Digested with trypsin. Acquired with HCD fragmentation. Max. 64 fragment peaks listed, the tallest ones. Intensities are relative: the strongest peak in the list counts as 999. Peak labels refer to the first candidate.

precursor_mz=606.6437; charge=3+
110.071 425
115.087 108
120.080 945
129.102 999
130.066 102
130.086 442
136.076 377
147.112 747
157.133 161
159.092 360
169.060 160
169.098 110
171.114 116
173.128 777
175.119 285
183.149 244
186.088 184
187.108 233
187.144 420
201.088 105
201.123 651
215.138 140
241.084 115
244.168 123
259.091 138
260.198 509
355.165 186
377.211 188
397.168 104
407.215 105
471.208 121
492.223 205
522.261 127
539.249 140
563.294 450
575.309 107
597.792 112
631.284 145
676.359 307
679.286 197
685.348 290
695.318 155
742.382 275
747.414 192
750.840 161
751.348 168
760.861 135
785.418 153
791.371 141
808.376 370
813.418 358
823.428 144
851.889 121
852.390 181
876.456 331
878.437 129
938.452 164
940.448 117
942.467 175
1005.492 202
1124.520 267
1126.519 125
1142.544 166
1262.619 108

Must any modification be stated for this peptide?
Modifications to report: none.

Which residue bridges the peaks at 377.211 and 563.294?
With a residue mass of 186.079, tryptophan (W) matches the gap of 186.083.

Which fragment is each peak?
175.119 (y(1) +R) | 377.211 (y(3) +TT) | 563.294 (y(4) +W) | 747.414 (y(6) +AL) | 876.456 (y(7) +E) | 1005.492 (y(8) +E) | 742.382 (b(8)) | 813.418 (b(9) +A) | 407.215 (b(9)++) | 942.467 (b(10) +E) | 1142.544 (b(12) +EA) | 1124.520 (b(12)-H2O) | 159.092 (immonium W)

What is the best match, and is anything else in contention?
{"ARAASLDGAEEALWTTR": "99%"}

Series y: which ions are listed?
y1, y3, y4, y6, y7 and y8.

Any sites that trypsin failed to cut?
1, C-terminal to R2.

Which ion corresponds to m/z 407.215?
The signal at m/z 407.215 corresponds to b(9)++, namely the first 9 residues (ARAASLDGA), charge 2+.